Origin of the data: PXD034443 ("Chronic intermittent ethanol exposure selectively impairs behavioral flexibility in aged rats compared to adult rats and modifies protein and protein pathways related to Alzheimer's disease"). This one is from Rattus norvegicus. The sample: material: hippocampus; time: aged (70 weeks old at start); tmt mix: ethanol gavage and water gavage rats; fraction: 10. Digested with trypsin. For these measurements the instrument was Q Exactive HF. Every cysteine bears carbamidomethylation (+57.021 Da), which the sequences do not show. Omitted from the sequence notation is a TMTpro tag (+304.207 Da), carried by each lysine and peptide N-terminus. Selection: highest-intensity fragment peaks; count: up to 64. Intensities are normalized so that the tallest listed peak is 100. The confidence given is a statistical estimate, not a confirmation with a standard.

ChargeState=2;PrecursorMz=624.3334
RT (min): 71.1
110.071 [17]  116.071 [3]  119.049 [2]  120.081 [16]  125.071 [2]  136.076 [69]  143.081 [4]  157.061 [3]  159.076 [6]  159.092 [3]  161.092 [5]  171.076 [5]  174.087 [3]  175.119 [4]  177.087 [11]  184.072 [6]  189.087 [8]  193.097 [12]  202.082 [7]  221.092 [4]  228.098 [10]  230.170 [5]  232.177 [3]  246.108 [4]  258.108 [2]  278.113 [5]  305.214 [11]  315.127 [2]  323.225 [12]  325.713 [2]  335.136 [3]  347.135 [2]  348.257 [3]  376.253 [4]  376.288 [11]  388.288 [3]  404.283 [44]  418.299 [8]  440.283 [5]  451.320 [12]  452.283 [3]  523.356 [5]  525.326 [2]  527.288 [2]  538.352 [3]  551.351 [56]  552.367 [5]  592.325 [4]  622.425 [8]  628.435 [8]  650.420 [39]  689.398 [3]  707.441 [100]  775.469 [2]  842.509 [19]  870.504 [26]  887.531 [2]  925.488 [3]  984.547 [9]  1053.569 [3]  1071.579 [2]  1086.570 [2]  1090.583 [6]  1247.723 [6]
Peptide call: VFVGYNSTG
Probability correct: 0.99
Modified residues: only the fixed ones; Formula: C51[13C]7H87N11[15N]2O17; Mass error: +0.3 ppm; Intensity explained: 75%; Bond coverage: 7 of 8; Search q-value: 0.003; Protein: Synaptotagmin-1 (Syt1, P21707); Position in protein: 376-384; Observed mass: 1246.652 Da
Peaks accounted for:
177.09 → y2
404.28 → b1
551.35 → b2
650.42 → b3
707.44 → b4
870.50 → b5
984.55 → b6
1071.58 → b7
159.08 → y2-H2O
246.11 → y3-H2O
1053.57 → b7-H2O
376.29 → a1
523.36 → a2
622.43 → a3
842.51 → a5
161.09 → int(ST-CO)
171.08 → int(ST-H2O)
174.09 → int(NS-CO)
184.07 → int(NS-H2O)
189.09 → int(ST)
193.10 → int(GY-CO)
202.08 → int(NS)
221.09 → int(GY)
278.11 → int(YN)
335.14 → int(GYN)
120.08 → immonium F
136.08 → immonium Y
305.21 → whole tag